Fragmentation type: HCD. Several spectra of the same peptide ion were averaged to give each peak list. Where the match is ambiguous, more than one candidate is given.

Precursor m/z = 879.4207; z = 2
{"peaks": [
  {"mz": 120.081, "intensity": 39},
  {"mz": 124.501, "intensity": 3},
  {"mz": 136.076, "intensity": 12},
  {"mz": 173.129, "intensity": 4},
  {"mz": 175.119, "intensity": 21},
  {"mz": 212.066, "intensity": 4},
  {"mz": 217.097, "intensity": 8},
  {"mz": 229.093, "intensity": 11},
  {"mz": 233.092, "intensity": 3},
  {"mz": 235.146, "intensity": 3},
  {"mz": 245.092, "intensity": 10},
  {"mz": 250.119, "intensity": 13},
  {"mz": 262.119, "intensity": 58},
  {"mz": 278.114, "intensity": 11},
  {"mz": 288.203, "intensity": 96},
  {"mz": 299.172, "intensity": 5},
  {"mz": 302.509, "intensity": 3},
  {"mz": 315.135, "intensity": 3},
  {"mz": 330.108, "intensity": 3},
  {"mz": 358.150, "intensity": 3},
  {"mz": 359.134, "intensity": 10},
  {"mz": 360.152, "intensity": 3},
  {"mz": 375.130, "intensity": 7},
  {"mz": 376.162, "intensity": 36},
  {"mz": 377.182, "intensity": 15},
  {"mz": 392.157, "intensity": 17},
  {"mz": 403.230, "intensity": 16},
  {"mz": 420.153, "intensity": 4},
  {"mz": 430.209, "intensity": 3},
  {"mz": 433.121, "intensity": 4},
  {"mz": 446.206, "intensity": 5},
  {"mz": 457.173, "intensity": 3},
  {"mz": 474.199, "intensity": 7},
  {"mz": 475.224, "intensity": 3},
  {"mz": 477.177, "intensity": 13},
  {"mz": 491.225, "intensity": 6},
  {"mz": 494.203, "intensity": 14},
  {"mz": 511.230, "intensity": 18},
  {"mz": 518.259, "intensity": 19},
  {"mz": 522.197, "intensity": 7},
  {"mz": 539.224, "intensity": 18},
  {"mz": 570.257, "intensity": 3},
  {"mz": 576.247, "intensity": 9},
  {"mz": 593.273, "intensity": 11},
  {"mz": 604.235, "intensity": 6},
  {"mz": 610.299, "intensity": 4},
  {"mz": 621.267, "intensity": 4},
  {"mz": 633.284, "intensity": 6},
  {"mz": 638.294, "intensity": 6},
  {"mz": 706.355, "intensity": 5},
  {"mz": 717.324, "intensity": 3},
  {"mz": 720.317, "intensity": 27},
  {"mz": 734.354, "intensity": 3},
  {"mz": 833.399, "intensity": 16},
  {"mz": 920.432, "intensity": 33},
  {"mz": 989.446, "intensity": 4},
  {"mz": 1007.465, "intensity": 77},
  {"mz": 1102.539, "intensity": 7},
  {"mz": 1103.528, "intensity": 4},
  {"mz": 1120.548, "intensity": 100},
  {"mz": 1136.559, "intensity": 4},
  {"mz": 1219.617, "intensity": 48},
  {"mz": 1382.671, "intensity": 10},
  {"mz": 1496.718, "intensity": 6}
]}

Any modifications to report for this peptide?
None.

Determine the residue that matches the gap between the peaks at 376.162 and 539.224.
The difference is 163.062, which corresponds to tyrosine (Y), residue mass 163.063.

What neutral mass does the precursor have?
1756.827 Da, calculated as (m/z − 1.00728) × 2.

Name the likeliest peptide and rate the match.
FNNYVLSSISDDDIR
Certainty: secure, 99%

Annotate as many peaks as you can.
{"Imm-F": 120.081, "Imm-Y": 136.076, "y(1)": 175.119, "int NN": 229.093, "b(2)-NH3": 245.092, "int NY-CO": 250.119, "b(2)": 262.119, "int NY": 278.114, "y(2)": 288.203, "b(3)-H2O": 358.150, "b(3)-NH3": 359.134, "b(3)": 376.162, "int NYV": 377.182, "int NNY": 392.157, "y(3)": 403.230, "int SDDD": 433.121, "int NNYV": 491.225, "a(4)": 511.230, "y(4)": 518.259, "b(4)-NH3": 522.197, "b(4)": 539.224, "a(5)": 610.299, "b(5)-NH3": 621.267, "y(5)": 633.284, "b(5)": 638.294, "y(6)": 720.317, "b(6)-NH3": 734.354, "y(7)": 833.399, "y(8)": 920.432, "y(9)-H2O": 989.446, "y(9)": 1007.465, "y(10)-H2O": 1102.539, "y(10)-NH3": 1103.528, "y(10)": 1120.548, "y(11)": 1219.617, "y(12)": 1382.671, "y(13)": 1496.718}